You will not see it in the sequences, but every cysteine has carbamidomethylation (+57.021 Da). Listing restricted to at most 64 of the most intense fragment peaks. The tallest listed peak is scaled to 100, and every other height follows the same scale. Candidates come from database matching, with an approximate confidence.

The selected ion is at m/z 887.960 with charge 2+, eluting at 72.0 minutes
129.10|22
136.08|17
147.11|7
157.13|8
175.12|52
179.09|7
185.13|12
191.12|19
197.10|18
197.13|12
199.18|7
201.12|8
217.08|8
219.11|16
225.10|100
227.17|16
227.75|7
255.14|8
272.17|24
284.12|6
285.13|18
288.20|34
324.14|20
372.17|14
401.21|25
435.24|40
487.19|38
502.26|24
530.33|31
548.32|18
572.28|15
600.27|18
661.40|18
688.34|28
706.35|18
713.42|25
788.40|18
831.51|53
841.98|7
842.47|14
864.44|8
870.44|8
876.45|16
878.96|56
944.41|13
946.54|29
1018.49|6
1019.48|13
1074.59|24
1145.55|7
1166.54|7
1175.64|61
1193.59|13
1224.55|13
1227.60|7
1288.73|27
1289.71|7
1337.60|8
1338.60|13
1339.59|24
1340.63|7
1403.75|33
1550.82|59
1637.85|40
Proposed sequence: HSFDITQDGIIIYPR
Assignment confidence: very strong, 99%
Lower-ranked matches: none close
Modifications: none; Intensity explained: 60%; Bond coverage: 13 of 14; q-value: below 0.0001; Source protein: non-specific serine/threonine protein kinase (MXAN_6619, Q1CXY6); Measured neutral mass: 1773.905 Da
Peak identities: b2 225.10; y10 1175.64; y13 1550.82; prec-H2O++ 878.96; y7 831.51; y1 175.12; y14 1637.85; y3 435.24; b4 487.19; y12 1403.75; y8 946.54; y11 1288.73; y9 1074.59; y2 272.17; b5 600.27; a2 197.10; y5 661.40; y4 548.32; immonium Y 136.08; internal II 227.17; a5 572.28; b3 372.17; b8 944.41; y2-NH3 255.14; b11 1227.60; internal II-CO 199.18

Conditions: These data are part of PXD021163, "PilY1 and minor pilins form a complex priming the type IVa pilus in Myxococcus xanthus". Sample source (organism): Myxococcus xanthus DK 1622. Experimental condition: strain: DK1622 derivative. Digestion protease: trypsin. Measured on Q Exactive.